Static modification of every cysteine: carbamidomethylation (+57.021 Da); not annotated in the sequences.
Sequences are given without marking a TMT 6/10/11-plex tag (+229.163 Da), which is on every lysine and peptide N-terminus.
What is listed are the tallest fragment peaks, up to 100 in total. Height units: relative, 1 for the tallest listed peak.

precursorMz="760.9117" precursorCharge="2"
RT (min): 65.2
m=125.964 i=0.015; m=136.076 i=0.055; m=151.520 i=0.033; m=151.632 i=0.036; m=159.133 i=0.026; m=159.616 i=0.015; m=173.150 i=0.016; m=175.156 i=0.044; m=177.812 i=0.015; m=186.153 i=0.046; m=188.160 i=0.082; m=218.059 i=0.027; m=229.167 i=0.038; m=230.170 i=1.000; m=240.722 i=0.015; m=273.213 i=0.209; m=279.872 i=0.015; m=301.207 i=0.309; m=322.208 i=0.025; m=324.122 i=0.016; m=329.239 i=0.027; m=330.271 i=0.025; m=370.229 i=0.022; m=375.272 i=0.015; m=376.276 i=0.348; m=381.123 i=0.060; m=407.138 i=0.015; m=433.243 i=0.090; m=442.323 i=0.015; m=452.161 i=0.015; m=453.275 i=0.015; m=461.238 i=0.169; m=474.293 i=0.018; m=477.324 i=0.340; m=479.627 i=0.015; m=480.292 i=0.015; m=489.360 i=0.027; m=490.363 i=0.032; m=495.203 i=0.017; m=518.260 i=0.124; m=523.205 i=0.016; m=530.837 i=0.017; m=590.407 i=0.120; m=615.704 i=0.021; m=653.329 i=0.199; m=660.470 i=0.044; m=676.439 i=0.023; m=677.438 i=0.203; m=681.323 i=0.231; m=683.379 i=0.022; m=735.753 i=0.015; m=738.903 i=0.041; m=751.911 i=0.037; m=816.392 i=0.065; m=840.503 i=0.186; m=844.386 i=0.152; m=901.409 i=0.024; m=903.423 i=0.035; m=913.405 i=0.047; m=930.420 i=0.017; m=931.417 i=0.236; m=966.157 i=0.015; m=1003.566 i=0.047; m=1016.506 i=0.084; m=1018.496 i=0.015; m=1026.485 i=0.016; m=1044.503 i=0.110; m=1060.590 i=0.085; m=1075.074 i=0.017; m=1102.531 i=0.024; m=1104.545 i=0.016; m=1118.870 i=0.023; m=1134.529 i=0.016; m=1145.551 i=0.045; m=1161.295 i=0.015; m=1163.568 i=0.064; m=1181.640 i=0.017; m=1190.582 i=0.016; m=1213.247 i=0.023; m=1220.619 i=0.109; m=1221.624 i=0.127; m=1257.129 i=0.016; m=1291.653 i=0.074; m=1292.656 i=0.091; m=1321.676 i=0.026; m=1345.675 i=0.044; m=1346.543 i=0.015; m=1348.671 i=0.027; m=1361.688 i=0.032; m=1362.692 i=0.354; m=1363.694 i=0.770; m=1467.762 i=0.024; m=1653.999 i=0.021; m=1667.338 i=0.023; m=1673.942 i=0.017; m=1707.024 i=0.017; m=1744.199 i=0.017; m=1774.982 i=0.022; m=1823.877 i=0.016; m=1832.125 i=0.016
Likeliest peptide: ACGYYSITK
Certainty: secure
Mods: only the fixed ones
Elemental formula: C63[13C]8H111N13[15N]2O19S
Precursor mass error: -1.4 ppm
Intensity explained: 63%
From protein: Transcriptional regulator AbrB (Synpcc7942_1969, Q31LS0)
Protein's organism: Synechococcus elongatus
Neutral mass: 1519.809 Da
Order taken from the database: none
Peak annotations: 376.28 is y1, 477.32 is y2, 590.41 is y3, 677.44 is y4, 840.50 is y5, 1003.57 is y6, 1060.59 is y7, 1220.62 is y8, 301.21 is b1, 461.24 is b2, 518.26 is b3, 681.32 is b4, 844.39 is b5, 931.42 is b6, 1044.50 is b7, 1145.55 is b8, 913.41 is b6-H2O, 1026.49 is b7-H2O, 273.21 is a1, 433.24 is a2, 653.33 is a4, 816.39 is a5, 903.42 is a6, 1016.51 is a7, 751.91 is precursor-H2O^2, 218.06 is int. CG, 381.12 is int. CGY, 136.08 is imm Y, 230.17 is tag ion, 1221.62 is y8 iso1

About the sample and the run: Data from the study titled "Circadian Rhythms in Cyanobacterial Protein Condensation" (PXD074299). The sample was prepared from Synechococcus elongatus PCC 7942 = FACHB-805. Sample details: strain: PCC 7942; time: dusk; extract: insoluble pellet fraction. Protein cleavage by trypsin. The mass spectrometer used was Orbitrap Fusion Lumos, with HCD as the fragmentation method.